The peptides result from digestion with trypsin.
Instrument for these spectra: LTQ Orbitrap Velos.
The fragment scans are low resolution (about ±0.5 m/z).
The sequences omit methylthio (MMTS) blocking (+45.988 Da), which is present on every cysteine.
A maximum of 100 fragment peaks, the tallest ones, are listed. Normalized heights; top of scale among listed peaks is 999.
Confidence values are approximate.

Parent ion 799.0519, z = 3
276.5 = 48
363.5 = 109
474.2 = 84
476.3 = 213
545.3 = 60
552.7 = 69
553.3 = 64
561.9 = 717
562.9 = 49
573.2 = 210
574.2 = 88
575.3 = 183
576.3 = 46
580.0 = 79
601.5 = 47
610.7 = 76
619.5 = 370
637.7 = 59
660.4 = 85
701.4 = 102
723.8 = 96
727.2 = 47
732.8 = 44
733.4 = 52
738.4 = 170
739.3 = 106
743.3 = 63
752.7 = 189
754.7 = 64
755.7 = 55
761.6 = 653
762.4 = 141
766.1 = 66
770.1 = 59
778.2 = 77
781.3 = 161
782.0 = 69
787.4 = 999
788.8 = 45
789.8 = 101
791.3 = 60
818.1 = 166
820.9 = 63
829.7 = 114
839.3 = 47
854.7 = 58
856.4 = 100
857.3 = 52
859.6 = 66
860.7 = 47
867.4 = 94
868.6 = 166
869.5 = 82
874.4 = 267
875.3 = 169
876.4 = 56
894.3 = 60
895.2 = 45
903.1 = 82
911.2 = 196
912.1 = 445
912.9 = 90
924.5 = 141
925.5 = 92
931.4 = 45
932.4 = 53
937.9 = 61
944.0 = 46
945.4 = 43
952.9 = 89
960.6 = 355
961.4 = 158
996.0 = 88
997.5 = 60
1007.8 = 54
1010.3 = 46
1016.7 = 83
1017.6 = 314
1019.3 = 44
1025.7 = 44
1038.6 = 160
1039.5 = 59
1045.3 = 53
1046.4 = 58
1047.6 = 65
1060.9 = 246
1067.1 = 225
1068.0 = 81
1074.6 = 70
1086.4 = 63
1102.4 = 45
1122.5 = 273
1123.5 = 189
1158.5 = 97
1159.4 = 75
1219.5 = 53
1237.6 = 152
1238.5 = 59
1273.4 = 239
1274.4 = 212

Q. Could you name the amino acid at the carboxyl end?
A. Arginine, i.e. R.

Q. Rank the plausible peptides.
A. {"DWGDVSTLGNLDPTGEYVISTR": 0.99}

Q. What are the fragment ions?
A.
- 474.2: b4
- 476.3: y4
- 561.9: y10²⁺
- 573.2: b5
- 574.2: b5 M+1
- 575.3: y5
- 576.3: y5 M+1
- 619.5: y11²⁺
- 660.4: b6
- 732.8: y13²⁺
- 738.4: y6
- 739.3: y6 M+1
- 743.3: b7-H2O
- 761.6: y14²⁺
- 818.1: y15²⁺
- 829.7: b16²⁺
- 856.4: b8-H2O
- 857.3: b8-H2O M+1
- 867.4: y7
- 868.6: y16²⁺
- 874.4: b8
- 875.3: b8 M+1
- 903.1: y17-H2O²⁺
- 911.2: b17²⁺
- 912.1: y17²⁺
- 924.5: y8
- 925.5: y8 M+1
- 931.4: b9
- 960.6: b18²⁺
- 1038.6: y20-H2O²⁺
- 1047.6: y20²⁺
- 1122.5: y10
- 1123.5: y10 M+1
- 1158.5: b11
- 1159.4: b11 M+1
- 1237.6: y11
- 1238.5: y11 M+1

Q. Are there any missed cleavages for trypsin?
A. Count: 0.

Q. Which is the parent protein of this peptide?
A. arginine kinase (BEMITA_LOCUS9986, A0A9P0CE32), residues 303 to 324 (not unique: other genes encoding it, 1).

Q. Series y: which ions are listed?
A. y4, y5, y6, y7, y8, y10, y11, y13, y14, y15, y16, y17 and y20.